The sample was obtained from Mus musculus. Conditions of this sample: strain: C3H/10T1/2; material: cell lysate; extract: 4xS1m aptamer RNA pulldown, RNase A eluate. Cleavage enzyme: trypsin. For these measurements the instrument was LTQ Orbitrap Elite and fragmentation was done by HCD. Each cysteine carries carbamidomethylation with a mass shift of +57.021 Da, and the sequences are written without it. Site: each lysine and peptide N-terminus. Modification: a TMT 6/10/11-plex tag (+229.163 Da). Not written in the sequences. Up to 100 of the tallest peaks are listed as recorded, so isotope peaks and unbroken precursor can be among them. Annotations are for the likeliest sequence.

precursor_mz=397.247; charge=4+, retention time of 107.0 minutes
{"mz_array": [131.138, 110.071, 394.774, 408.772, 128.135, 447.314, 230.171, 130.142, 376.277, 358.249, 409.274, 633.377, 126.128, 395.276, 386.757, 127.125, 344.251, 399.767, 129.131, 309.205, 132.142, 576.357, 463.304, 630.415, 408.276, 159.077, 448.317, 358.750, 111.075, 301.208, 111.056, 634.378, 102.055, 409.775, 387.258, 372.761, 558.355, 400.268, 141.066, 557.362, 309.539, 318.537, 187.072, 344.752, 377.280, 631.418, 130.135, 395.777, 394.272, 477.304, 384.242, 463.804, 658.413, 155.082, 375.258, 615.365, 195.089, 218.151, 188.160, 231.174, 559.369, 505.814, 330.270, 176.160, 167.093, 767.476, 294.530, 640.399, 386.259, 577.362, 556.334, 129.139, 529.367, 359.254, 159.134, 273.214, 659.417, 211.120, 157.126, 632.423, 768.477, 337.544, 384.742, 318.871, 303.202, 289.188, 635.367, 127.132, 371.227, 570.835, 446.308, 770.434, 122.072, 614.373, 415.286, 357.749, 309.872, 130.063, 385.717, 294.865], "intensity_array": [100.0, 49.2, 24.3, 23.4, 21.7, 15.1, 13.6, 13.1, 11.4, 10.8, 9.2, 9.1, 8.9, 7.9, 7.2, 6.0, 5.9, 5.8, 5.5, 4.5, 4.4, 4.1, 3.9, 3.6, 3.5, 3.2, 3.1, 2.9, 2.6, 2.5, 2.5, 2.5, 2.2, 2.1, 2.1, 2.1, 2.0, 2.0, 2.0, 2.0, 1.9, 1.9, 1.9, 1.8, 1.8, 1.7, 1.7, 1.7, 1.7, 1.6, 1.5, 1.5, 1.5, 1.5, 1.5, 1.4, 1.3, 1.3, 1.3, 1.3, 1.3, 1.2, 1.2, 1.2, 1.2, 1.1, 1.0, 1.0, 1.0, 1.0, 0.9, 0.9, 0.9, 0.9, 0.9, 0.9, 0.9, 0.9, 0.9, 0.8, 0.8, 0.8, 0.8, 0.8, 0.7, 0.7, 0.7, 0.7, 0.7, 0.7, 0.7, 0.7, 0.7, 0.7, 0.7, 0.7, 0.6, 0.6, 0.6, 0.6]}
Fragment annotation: y1+ +K = 376.277; y2+ +A = 447.314; y3+ +E = 576.357; y4+ +G = 633.377; y5+ +H = 770.434; y5++ = 385.717; b1+ +A = 301.208; b3++ +GK = 358.249; b4++ +T = 408.772; b5++ +H = 477.304; b5+++ = 318.537; b6++ +G = 505.814; b6+++ = 337.544; y4-H2O+ = 615.365; b4-H2O++ = 399.767; a1+ = 273.214; internal GE-CO = 159.077; internal HG-CO = 167.093; internal GE = 187.072; internal HG = 195.089; internal GK = 415.286; Imm-E = 102.055; Imm-H = 110.071; tag ion = 230.171; reporter = 126.128; reporter = 127.125; reporter = 127.132; reporter = 128.135; reporter = 129.131; reporter = 129.139; reporter = 130.135; reporter = 130.142; reporter = 131.138; Imm-H M+1 = 111.075; reporter M+1 = 132.142; tag ion M+1 = 231.174; b5+++ M+1 = 318.871; b3++ M+1 = 358.750; b3++ M+2 = 359.254; y1+ M+1 = 377.280; b4-H2O++ M+1 = 400.268; b4++ M+1 = 409.274; b4++ M+2 = 409.775; y2+ M+1 = 448.317; y3+ M+1 = 577.362; y4+ M+1 = 634.378
Shortlist:
#1 AGKTHGEAK (0.99)
Monoisotopic mass: 1584.9556 Da
Precursor neutral mass: 1584.959 Da
Stretches of unproven order: G2-K3